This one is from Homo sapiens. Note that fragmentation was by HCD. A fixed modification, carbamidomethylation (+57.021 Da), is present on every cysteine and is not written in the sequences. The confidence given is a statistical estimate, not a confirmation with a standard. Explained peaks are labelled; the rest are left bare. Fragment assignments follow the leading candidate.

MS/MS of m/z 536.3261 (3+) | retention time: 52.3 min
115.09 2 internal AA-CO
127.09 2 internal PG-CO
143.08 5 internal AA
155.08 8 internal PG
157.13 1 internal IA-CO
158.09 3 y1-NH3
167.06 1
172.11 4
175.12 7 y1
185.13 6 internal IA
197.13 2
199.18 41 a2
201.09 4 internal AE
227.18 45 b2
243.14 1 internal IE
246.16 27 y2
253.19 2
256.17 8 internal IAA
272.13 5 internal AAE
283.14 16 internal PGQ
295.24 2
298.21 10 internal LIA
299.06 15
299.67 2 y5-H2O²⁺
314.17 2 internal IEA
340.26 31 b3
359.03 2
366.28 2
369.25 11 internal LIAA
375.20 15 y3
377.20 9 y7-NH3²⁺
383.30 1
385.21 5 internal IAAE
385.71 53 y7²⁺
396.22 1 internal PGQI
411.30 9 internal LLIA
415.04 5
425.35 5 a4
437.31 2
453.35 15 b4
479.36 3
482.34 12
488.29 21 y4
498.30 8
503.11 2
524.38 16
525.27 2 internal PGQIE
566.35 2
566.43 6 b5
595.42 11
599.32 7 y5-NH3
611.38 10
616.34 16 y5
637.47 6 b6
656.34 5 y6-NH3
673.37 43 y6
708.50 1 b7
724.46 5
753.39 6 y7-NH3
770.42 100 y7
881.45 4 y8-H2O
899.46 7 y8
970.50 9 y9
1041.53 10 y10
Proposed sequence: LILLIAAEPGQIEAR
How sure: 99%
Modified residues: none
Theoretical neutral mass: 1605.9454 Da
Precursor mass error: +6.9 ppm
Bond coverage: 13 of 14
Source protein: Beta-1,3-galactosyltransferase 2 (B3GALT2, O43825)
Position in protein: 153-167
Protein's organism: Homo sapiens